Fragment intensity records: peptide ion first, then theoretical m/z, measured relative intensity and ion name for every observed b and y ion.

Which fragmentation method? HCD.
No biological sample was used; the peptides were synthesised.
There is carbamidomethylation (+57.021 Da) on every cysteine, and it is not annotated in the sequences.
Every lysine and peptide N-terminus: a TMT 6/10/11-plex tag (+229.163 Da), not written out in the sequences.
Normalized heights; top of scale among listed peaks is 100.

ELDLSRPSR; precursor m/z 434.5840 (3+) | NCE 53
175.119,49.0 <y1>;
180.106,3.0 <y3(2+)>;
258.156,1.0 <y4(2+)>;
262.151,14.0 <y2>;
301.672,2.0 <y5(2+)>;
358.214,10.0 <y6(2+)>;
359.204,100.0 <y3>;
472.297,16.0 <b2>;
587.324,32.0 <b3>

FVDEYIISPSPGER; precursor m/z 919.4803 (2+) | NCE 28
175.119,33.3 <y1>;
377.239,44.4 <b1>;
458.236,11.1 <y4>;
476.307,33.3 <b2>;
591.334,100.0 <b3>;
642.321,33.3 <y6>;
720.377,33.3 <b4>;
729.353,44.4 <y7>;
842.437,22.2 <y8>;
883.440,33.3 <b5>;
955.521,11.1 <y9>;
996.524,33.3 <b6>;
1109.608,22.2 <b7>;
1118.584,11.1 <y10>;
1196.640,11.1 <b8>;
1247.627,33.3 <y11>

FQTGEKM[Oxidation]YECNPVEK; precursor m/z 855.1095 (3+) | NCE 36
351.223,8.0 <y4(2+)>;
376.276,58.0 <y1>;
377.239,31.0 <b1>;
408.245,1.0 <y5(2+)>;
505.318,61.0 <y2>;
575.337,25.0 <b6(2+)>;
604.387,13.0 <y3>;
606.345,13.0 <b3>;
648.855,7.0 <b7(2+)>;
663.366,6.0 <b4>;
701.440,100.0 <y4>;
730.386,5.0 <b8(2+)>;
792.409,20.0 <b5>;
794.908,10.0 <b9(2+)>;
815.482,23.0 <y5>;
874.923,5.0 <b10(2+)>;
886.460,15.0 <y10(2+)>;
931.945,22.0 <b11(2+)>;
975.513,28.0 <y6>;
979.492,3.0 <y12(2+)>;
980.471,3.0 <b12(2+)>;
1030.016,6.0 <y13(2+)>;
1094.045,7.0 <y14(2+)>;
1094.526,10.0 <b14(2+)>;
1104.556,12.0 <y7>;
1149.667,6.0 <b6>;
1267.619,10.0 <y8>

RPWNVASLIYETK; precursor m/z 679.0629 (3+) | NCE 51
193.639,3.0 <b1(2+)>;
242.166,3.0 <b2(2+)>;
335.205,8.0 <b3(2+)>;
376.276,87.0 <y1>;
386.271,55.0 <b1>;
392.227,100.0 <b4(2+)>;
441.761,58.0 <y5(2+)>;
477.323,57.0 <y2>;
483.324,3.0 <b2>;
520.796,37.0 <b7(2+)>;
577.338,4.0 <y8(2+)>;
606.366,39.0 <y3>;
669.403,10.0 <b3>;
769.429,33.0 <y4>;
783.446,48.0 <b4>;
882.515,16.0 <y5>;
953.552,12.0 <b6>;
1040.584,17.0 <b7>;
1153.667,5.0 <y8>

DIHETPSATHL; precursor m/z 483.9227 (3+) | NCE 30
132.102,100.0 <y1>;
269.161,23.0 <y2>;
298.174,51.0 <b3(2+)>;
313.169,23.0 <y6(2+)>;
345.197,59.0 <b1>;
362.695,67.0 <b4(2+)>;
363.693,5.0 <y7(2+)>;
370.208,7.0 <y3>;
413.219,60.0 <b5(2+)>;
428.214,2.0 <y8(2+)>;
441.246,3.0 <y4>;
458.281,29.0 <b2>;
461.745,3.0 <b6(2+)>;
496.743,6.0 <y9(2+)>;
505.261,6.0 <b7(2+)>;
528.278,8.0 <y5>;
540.780,9.0 <b8(2+)>;
553.285,7.0 <y10(2+)>;
591.304,10.0 <b9(2+)>;
595.340,19.0 <b3>;
625.330,42.0 <y6>;
724.383,6.0 <b4>;
726.378,12.0 <y7>;
825.430,8.0 <b5>;
855.421,5.0 <y8>

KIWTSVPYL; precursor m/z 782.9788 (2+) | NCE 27
295.165,6.0 <y2>;
392.218,59.0 <y3>;
491.286,3.0 <y4>;
494.323,4.0 <b4(2+)>;
537.839,16.0 <b5(2+)>;
587.373,100.0 <b6(2+)>;
635.900,6.0 <b7(2+)>;
700.512,2.0 <b2>;
717.431,24.0 <b8(2+)>;
886.591,2.0 <b3>;
987.639,2.0 <b4>;
1074.671,5.0 <b5>;
1173.740,35.0 <b6>

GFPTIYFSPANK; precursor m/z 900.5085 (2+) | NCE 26
287.192,13.0 <b1>;
376.276,18.0 <y1>;
434.260,100.0 <b2>;
490.319,11.0 <y2>;
531.313,4.0 <b3>;
632.361,14.0 <b4>;
658.409,51.0 <y4>;
683.882,8.0 <y10(2+)>;
745.445,75.0 <b5>;
757.416,9.0 <y11(2+)>;
892.509,58.0 <y6>;
908.508,26.0 <b6>;
1055.572,74.0 <y7>;
1142.608,31.0 <b8>;
1168.656,10.0 <y8>;
1269.704,5.0 <y9>;
1310.698,5.0 <b10>;
1366.757,72.0 <y10>;
1424.741,9.0 <b11>;
1513.825,4.0 <y11>

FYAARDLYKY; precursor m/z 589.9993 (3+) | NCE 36
182.081,9.0 <y1>;
377.239,30.0 <b1>;
419.742,22.0 <b5(2+)>;
477.256,60.0 <b6(2+)>;
533.798,3.0 <b7(2+)>;
539.339,100.0 <y2>;
540.302,41.0 <b2>;
543.811,4.0 <y6(2+)>;
579.329,6.0 <y7(2+)>;
611.339,78.0 <b3>;
614.848,17.0 <y8(2+)>;
615.329,19.0 <b8(2+)>;
682.376,42.0 <b4>;
696.380,38.0 <y9(2+)>;
702.402,90.0 <y3>;
815.486,47.0 <y4>;
930.513,37.0 <y5>;
953.504,7.0 <b6>;
1229.652,9.0 <b8>